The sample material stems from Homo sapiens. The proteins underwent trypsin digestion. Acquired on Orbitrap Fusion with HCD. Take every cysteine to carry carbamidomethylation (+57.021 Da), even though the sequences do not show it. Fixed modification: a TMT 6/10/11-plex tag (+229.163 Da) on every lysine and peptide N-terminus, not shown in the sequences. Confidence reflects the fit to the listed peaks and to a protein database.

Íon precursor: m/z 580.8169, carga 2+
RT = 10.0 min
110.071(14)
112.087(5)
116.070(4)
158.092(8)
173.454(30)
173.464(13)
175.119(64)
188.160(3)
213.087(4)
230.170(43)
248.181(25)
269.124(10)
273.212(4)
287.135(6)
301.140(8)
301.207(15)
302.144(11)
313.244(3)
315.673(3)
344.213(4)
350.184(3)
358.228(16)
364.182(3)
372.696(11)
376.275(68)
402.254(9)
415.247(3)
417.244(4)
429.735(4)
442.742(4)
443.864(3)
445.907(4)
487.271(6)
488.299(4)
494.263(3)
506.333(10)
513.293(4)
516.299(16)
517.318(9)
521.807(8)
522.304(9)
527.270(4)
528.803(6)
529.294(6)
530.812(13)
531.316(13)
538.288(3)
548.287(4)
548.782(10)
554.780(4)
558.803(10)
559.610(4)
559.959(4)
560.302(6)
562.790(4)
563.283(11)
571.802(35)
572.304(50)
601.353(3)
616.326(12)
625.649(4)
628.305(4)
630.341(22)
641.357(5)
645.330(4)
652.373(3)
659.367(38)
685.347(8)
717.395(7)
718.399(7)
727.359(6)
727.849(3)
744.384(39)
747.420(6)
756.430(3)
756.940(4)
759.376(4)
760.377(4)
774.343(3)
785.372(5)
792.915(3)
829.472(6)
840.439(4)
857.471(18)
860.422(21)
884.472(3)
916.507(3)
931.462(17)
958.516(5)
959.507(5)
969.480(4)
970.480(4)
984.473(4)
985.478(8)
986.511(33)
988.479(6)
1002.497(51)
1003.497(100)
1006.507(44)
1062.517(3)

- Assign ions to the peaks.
  175.119,y1+
572.304,prec-NH3++
230.170,tag ion
744.384,b5+
986.511,b7+
630.341,b4+
860.422,y7+
857.471,b6+
516.299,b3+
301.207,b1+
402.254,b2+
158.092,y1-NH3+
287.135,y2-NH3+
829.472,a6+
727.359,b5-NH3+
112.087,Imm-R-NH3
958.516,a7+
273.212,a1+
645.330,y5+
628.305,y5-NH3+
840.439,b6-NH3+
759.376,y6+
417.244,y3+
488.299,a3+
969.480,b7-NH3+

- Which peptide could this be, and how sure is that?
  ATNNNLER
Confidence: 99%
Alternatives: none found

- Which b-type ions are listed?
  b1, b2, b3, b4, b5, b6 and b7.

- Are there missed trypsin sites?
  No missed sites.